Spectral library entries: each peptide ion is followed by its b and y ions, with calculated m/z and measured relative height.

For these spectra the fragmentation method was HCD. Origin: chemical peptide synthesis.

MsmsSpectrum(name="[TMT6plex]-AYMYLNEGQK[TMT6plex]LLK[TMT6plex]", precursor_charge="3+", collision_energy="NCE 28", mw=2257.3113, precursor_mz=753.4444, mz=[301.207, 376.276, 464.271, 480.355, 489.360, 544.384, 572.895, 595.311, 602.444, 637.416, 694.437, 750.979, 758.374, 828.945, 832.511, 871.459, 885.487, 898.031, 942.029, 959.702, 979.563, 985.501, 1114.544], intensity=[50, 72, 35, 21, 34, 12, 100, 22, 27, 30, 31, 35, 21, 38, 33, 15, 29, 27, 19, 8, 36, 9, 16], annotation=["b1", "y1", "b2", "y4^2", "y2", "y5^2", "y6^2", "b3", "y3", "y7^2", "y8^2", "y9^2", "b4", "b10^2", "y10^2", "b5", "b11^2", "y11^2", "b12^2", "y4", "y12^2", "b6", "b7"])

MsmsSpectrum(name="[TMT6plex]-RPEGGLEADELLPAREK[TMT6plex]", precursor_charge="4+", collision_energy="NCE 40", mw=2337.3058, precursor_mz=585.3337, mz=[193.639, 306.687, 331.213, 335.198, 363.708, 376.276, 386.271, 415.258, 420.250, 471.800, 484.772, 505.318, 520.290, 528.342, 577.804, 592.864, 612.006, 612.367, 642.325, 650.377, 655.020, 685.896, 698.867, 726.410, 732.457, 750.417, 755.409, 806.959, 829.509, 835.470, 839.494, 863.980, 928.502, 968.536, 977.028, 1039.573, 1154.600, 1283.643, 1396.727], intensity=[6, 13, 2, 3, 8, 13, 6, 25, 9, 14, 37, 13, 12, 28, 100, 37, 2, 4, 85, 21, 1, 30, 25, 4, 1, 17, 7, 3, 15, 2, 4, 6, 1, 6, 4, 2, 9, 10, 3], annotation=["b1^2", "b3^2", "y3^2", "b4^2", "b5^2", "y1", "b1", "y5^2", "b6^2", "y6^2", "b7^2", "y2", "b8^2", "y7^2", "b9^2", "y8^2", "b15^3", "b3", "b10^2", "y9^2", "b16^3", "y10^2", "b11^2", "b5", "y4", "y11^2", "b12^2", "y12^2", "y5", "y13^2", "b6", "y14^2", "y15^2", "b7", "y16^2", "b8", "b9", "b10", "b11"])

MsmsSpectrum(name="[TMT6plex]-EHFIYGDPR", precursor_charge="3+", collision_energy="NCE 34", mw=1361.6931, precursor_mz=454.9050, mz=[175.119, 248.639, 272.172, 322.174, 359.213, 378.716, 444.220, 460.247, 496.272, 546.272, 607.283, 643.340, 720.367, 756.424], intensity=[19, 13, 100, 22, 11, 7, 7, 2, 65, 3, 19, 24, 6, 5], annotation=["y1", "b2^2", "y2", "b3^2", "b1", "b4^2", "y4", "b5^2", "b2", "b7^2", "y5", "b3", "y6", "b4"])

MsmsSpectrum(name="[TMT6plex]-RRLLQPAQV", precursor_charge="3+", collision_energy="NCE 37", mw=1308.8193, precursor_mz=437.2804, mz=[118.086, 246.145, 271.690, 328.232, 384.774, 386.271, 448.803, 497.330, 532.848, 542.372, 596.877], intensity=[16, 2, 4, 3, 13, 1, 100, 32, 48, 4, 14], annotation=["y1", "y2", "b2^2", "b3^2", "b4^2", "b1", "b5^2", "b6^2", "b7^2", "b2", "b8^2"])

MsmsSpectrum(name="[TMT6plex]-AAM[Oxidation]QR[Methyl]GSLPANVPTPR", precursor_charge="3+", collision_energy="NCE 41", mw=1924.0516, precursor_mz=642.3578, mz=[175.119, 235.640, 272.172, 301.207, 372.244, 409.231, 426.240, 470.272, 519.280, 537.800, 569.341, 621.845, 639.867, 678.866, 683.383, 703.897, 728.401, 754.421, 851.473, 964.557, 1051.589, 1108.611, 1278.728], intensity=[29, 2, 28, 30, 30, 3, 18, 47, 11, 15, 12, 11, 100, 35, 16, 27, 6, 14, 75, 11, 8, 23, 5], annotation=["y1", "y4^2", "y2", "b1", "b2", "b5^2", "y8^2", "y4", "b3", "b8^2", "y5", "b10^2", "y12^2", "b11^2", "y6", "y13^2", "b12^2", "y7", "y8", "y9", "y10", "y11", "y12"])

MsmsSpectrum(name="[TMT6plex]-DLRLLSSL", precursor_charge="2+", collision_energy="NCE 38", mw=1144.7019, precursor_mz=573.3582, mz=[132.102, 219.134, 306.166, 345.197, 364.237, 419.250, 420.779, 458.281, 464.295, 507.811, 532.334, 614.382, 688.435, 727.466, 801.519, 840.550, 1014.615], intensity=[16, 39, 8, 72, 11, 1, 18, 11, 24, 34, 1, 4, 19, 1, 100, 3, 1], annotation=["y1", "y2", "y3", "b1", "b4^2", "y4", "b5^2", "b2", "b6^2", "b7^2", "y5", "b3", "y6", "b4", "y7", "b5", "b7"])

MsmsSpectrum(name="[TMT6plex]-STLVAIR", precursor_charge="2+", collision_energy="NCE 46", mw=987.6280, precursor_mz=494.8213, mz=[175.119, 288.203, 317.202, 359.240, 418.250, 458.309, 531.334, 571.393, 630.402, 672.440, 701.440], intensity=[100, 10, 14, 5, 41, 5, 73, 5, 48, 4, 17], annotation=["y1", "y2", "b1", "y3", "b2", "y4", "b3", "y5", "b4", "y6", "b5"])

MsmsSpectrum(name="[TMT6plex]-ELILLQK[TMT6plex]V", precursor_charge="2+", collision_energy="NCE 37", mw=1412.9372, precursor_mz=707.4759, mz=[359.213, 472.297, 475.344, 585.381, 603.403, 648.936, 698.465, 716.487, 811.549, 829.571, 939.608, 942.655, 1055.739], intensity=[88, 95, 40, 100, 52, 37, 97, 59, 42, 61, 25, 26, 24], annotation=["b1", "b2", "y2", "b3", "y3", "b7^2", "b4", "y4", "b5", "y5", "b6", "y6", "y7"])

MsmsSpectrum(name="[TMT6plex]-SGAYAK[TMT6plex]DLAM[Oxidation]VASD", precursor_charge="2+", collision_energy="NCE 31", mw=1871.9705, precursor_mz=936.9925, mz=[221.077, 292.114, 317.202, 374.224, 391.182, 445.261, 538.218, 576.327, 608.324, 632.869, 668.387, 679.361, 722.339, 741.905, 791.439, 826.958, 870.474, 1036.619, 1151.646, 1194.624, 1264.730, 1335.767, 1428.724, 1556.783], intensity=[4, 2, 11, 4, 2, 10, 3, 100, 9, 27, 66, 7, 2, 76, 66, 70, 30, 3, 9, 2, 4, 5, 2, 2], annotation=["y2", "y3", "b1", "b2", "y4", "b3", "y5", "b7^2", "b4", "b8^2", "b9^2", "b5", "y7", "b10^2", "b11^2", "b12^2", "b13^2", "b6", "b7", "y9", "b8", "b9", "y11", "y13"])

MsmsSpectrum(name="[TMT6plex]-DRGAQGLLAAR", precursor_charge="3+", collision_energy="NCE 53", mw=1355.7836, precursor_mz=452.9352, mz=[175.119, 246.156, 251.153, 279.664, 315.182, 317.193, 345.197, 379.211, 407.722, 430.277, 464.264, 501.298, 506.804, 543.361, 600.383, 629.357, 728.441, 757.415, 814.437, 856.500, 927.521, 1012.601], intensity=[100, 13, 14, 4, 6, 24, 24, 17, 31, 16, 5, 1, 2, 2, 6, 6, 2, 2, 7, 3, 2, 1], annotation=["y1", "y2", "b2^2", "b3^2", "b4^2", "y3", "b1", "b5^2", "b6^2", "y4", "b7^2", "b2", "y10^2", "y5", "y6", "b4", "y7", "b5", "b6", "y9", "b7", "y10"])

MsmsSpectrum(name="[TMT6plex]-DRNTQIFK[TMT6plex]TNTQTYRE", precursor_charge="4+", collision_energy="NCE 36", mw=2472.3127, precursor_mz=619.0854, mz=[148.060, 251.153, 304.162, 308.174, 345.197, 358.698, 422.727, 467.225, 479.269, 487.957, 521.640, 552.804, 559.654, 568.273, 593.337, 615.341, 636.023, 669.706, 685.367, 696.331, 710.382, 724.060, 758.901, 797.379, 815.444, 879.473, 911.422, 929.997, 1012.469], intensity=[11, 32, 5, 26, 21, 16, 26, 11, 16, 16, 16, 16, 37, 21, 26, 100, 53, 42, 21, 16, 16, 26, 53, 16, 32, 11, 11, 11, 11], annotation=["y1", "b2^2", "y2", "b3^2", "b1", "b4^2", "b5^2", "y3", "b6^2", "b8^3", "b9^3", "b7^2", "b10^3", "y4", "b11^3", "b3", "b12^3", "b13^3", "y9^2", "y5", "y15^3", "b14^3", "y10^2", "y6", "y11^2", "y12^2", "y7", "y13^2", "y8"])

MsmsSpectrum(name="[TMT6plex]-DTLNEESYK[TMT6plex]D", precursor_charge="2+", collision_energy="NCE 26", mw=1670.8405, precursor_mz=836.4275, mz=[345.197, 446.245, 491.303, 559.329, 673.372, 741.398, 769.909, 802.414, 870.441, 931.457, 999.483, 1018.489, 1113.526, 1181.552, 1327.658], intensity=[26, 10, 10, 18, 11, 26, 100, 17, 20, 28, 11, 10, 20, 17, 25], annotation=["b1", "b2", "y2", "b3", "b4", "y4", "b9^2", "b5", "y5", "b6", "y6", "b7", "y7", "b8", "y9"])

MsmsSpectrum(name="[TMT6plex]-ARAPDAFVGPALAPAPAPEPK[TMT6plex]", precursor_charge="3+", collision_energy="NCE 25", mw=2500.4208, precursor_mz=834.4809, mz=[350.216, 370.716, 385.734, 434.260, 469.779, 473.328, 518.305, 529.303, 553.824, 557.814, 606.340, 641.859, 694.411, 698.401, 699.424, 722.922, 733.919, 740.425, 770.461, 782.446, 817.964, 867.514, 902.009, 938.551, 958.531, 1015.057, 1035.604, 1057.599, 1106.641, 1114.621, 1282.711, 1395.795, 1466.832, 1634.922], intensity=[18, 4, 1, 26, 3, 19, 29, 3, 8, 4, 2, 24, 2, 45, 26, 2, 100, 2, 3, 4, 27, 25, 7, 3, 1, 1, 32, 3, 5, 2, 1, 3, 11, 3], annotation=["y4^2", "b5^2", "y5^2", "y6^2", "y7^2", "y2", "y8^2", "b8^2", "y9^2", "b9^2", "b10^2", "b11^2", "y12^2", "b12^2", "y4", "y13^2", "b13^2", "b5", "y5", "b14^2", "b15^2", "y6", "b17^2", "y7", "b7", "b19^2", "y8", "b8", "y9", "b9", "b11", "b12", "b13", "b15"])

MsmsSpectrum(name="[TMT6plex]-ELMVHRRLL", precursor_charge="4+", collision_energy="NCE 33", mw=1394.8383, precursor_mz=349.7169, mz=[132.102, 245.186, 347.727, 359.213, 397.261, 401.287, 462.782, 472.297, 519.324, 603.337], intensity=[2, 1, 22, 100, 66, 3, 45, 42, 2, 5], annotation=["y1", "y2", "y5^2", "b1", "y6^2", "y3", "y7^2", "b2", "y8^2", "b3"])